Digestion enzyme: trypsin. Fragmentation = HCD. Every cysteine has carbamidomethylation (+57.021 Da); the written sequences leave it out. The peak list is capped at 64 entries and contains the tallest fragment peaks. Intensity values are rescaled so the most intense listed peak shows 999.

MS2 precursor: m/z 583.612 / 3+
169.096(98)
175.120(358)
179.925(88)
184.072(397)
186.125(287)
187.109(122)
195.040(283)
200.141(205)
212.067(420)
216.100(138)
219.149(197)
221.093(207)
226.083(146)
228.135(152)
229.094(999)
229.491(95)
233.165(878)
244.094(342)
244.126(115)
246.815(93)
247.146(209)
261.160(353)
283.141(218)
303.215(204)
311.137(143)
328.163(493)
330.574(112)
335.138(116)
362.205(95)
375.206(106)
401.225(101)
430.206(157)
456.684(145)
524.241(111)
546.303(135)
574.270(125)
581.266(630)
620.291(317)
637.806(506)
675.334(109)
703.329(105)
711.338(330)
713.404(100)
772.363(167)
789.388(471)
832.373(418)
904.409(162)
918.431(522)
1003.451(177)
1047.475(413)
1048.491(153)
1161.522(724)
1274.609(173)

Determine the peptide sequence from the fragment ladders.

The precursor at m/z 583.612 with charge 3+ has a neutral mass of 1747.814 Da.

y ions, from the C-terminus, starting at water plus a proton (19.018):
y1 175.120: +156.102 = R
y2 303.215: +128.095 = K
y4 546.303: +243.088 = possibly D + Q, or E + N, or G + W (order not shown)
y6 789.388: +243.085 = possibly D + Q, or E + N, or G + W (order not shown)
y7 918.431: +129.043 = E
y8 1047.475: +129.044 = E
y9 1161.522: +114.047 = N
y10 1274.609: +113.087 = L/I
From the last y ion up to MH+: 474.21 = a gap, not read here

We read the b series from the N-terminus, starting from a proton (1.007):
b2 229.094: +228.087 = possibly M + P, or N + N (order not shown)
b3 328.163: +99.069 = V

Between the cleavages of b 328.163 and y 1274.609, by the precursor mass: 147.06 = F

Result: <228.087>VFLNEE<243.085><243.088>KR, incomplete where a mass is shown. Any L could be I.

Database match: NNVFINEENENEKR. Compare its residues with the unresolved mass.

NN weighs 228.086, for the gap of 228.087.
NE weighs 243.086, for the gap of 243.085.
NE weighs 243.086, for the gap of 243.088.
The peptide's calculated mass is 1747.813 Da.

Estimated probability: 0.99
Annotation: y1 (175.12), int. IN-CO (200.14), b2-NH3 (212.07), int. NE-CO (216.10), int. VF-CO (219.15), int. NE-H2O (226.08), int. IN (228.14), b2 (229.09), int. FI-CO (233.17), int. NE (244.09), int. VF (247.15), int. FI (261.16), y2 (303.22), b3-NH3 (311.14), b3 (328.16), int. FIN (375.21), y8++ (524.24), y4 (546.30), y9++ (581.27), y10++ (637.81), y11++ (711.34), y6-NH3 (772.36), y6 (789.39), y7 (918.43), y8 (1047.48), y9 (1161.52), y10 (1274.61)